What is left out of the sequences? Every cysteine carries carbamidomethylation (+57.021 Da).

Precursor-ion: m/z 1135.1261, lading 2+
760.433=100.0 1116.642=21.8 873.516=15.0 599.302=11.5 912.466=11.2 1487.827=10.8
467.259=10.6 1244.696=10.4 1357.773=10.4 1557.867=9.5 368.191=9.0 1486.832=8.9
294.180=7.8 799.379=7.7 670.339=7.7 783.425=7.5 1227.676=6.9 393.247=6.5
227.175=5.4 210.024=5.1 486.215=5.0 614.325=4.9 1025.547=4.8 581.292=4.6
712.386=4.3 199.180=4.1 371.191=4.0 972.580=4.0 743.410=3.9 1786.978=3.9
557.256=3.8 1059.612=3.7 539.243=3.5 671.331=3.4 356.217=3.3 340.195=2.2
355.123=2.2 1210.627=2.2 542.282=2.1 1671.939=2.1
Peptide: ILEQDLAELQGSVIPGNVVFK
ID confidence: 0.99
Elemental formula: C103H169N25O32 | Theoretical neutral mass: 2268.2365 Da | Explained intensity: 88% | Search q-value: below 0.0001 | Residues whose order the peaks leave open: Q4-D5, P15-V18, F20-K21
Annotated peaks: 199.18 (a2) | 227.18 (b2) | 294.18 (y2) | 356.22 (b3) | 368.19 (internal PGNV) | 371.19 (internal LEQ) | 393.25 (y3) | 467.26 (internal PGNVV) | 486.22 (internal LEQD) | 581.29 (b5-H2O) | 599.30 (b5) | 614.33 (internal PGNVVF) | 712.39 (b6) | 743.41 (y7-NH3) | 760.43 (y7) | 783.43 (b7) | 873.52 (y8) | 912.47 (b8) | 972.58 (y9) | 1025.55 (b9) | 1059.61 (y10) | 1116.64 (y11) | 1210.63 (b11) | 1227.68 (y12-NH3) | 1244.70 (y12) | 1357.77 (y13) | 1486.83 (y14) | 1487.83 (y14 isotope) | 1557.87 (y15)

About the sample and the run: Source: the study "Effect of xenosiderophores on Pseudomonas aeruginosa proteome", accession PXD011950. The sample comes from Pseudomonas aeruginosa PAO1. Recorded for this sample: strain: PAO1; material: cell lysate; medium: iron-starvation medium. Digestion enzyme: trypsin. The mass spectrometer used for acquisition was Q Exactive.